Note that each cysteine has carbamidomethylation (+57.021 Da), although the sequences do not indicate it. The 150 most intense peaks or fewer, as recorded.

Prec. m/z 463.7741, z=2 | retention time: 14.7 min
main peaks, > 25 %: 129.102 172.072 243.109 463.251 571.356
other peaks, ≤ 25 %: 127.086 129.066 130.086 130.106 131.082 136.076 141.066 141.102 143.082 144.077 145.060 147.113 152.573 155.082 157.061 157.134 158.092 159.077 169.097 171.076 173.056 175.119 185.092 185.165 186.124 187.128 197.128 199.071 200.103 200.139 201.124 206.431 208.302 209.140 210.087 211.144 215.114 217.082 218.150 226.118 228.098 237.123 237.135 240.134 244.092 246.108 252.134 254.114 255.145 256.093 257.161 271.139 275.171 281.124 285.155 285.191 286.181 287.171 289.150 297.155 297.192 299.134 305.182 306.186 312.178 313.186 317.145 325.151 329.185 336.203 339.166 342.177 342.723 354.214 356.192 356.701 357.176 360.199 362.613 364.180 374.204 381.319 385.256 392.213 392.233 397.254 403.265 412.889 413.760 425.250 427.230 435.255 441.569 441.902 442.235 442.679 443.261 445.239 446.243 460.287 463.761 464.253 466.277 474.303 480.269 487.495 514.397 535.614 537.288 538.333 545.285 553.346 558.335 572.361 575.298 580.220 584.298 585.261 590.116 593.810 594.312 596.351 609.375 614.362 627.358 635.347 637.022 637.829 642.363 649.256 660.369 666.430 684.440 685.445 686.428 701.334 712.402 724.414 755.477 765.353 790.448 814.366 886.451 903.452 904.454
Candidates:
#1 (carb)-GAAIPAKGAK, probability 99%
Modified residues: carbamylation on the N-terminus
Theoretical neutral mass: 925.5345 Da
Mass error: -0.9 ppm
Explained intensity: 56%
Bonds covered: 9 of 9
From protein: Nucleolin (NCL, P19338)
Taxon: Homo sapiens
Precursor neutral mass: 925.534 Da
Stretches of unproven order: none
Fragment matches: 129.066 (int. GA) | 129.102 (y1-H2O) | 130.086 (y1-NH3) | 130.106 (y1-H2O isotope) | 141.102 (int. PA-CO) | 143.082 (int. AA) | 144.077 (a2) | 147.113 (y1) | 169.097 (int. PA) | 172.072 (b2) | 186.124 (int. KG) | 200.139 (y2-H2O) | 201.124 (y2-NH3) | 211.144 (int. IP) | 215.114 (a3) | 218.150 (y2) | 243.109 (b3) | 257.161 (y3-H2O) | 275.171 (y3) | 286.181 (y6 2+) | 297.192 (int. PAK) | 342.723 (y7 2+) | 354.214 (int. PAKG) | 356.192 (b4) | 385.256 (y4-H2O) | 403.265 (y4) | 413.760 (y9 2+) | 425.250 (int. PAKGA) | 474.303 (y5) | 571.356 (y6) | 572.361 (y6 isotope) | 635.347 (b7-NH3) | 684.440 (y7) | 685.445 (y7 isotope) | 755.477 (y8)

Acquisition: The sample was prepared from Homo sapiens. The sample: clinical group: histologically normal; time: fetal; material: ovary; extract: basic reversed-phase peptide fractionation; method: basic reversed-phase fractionation, LTQ Orbitrap Elite; fraction: 10. The proteins had been digested by trypsin. Ions fragmented via HCD.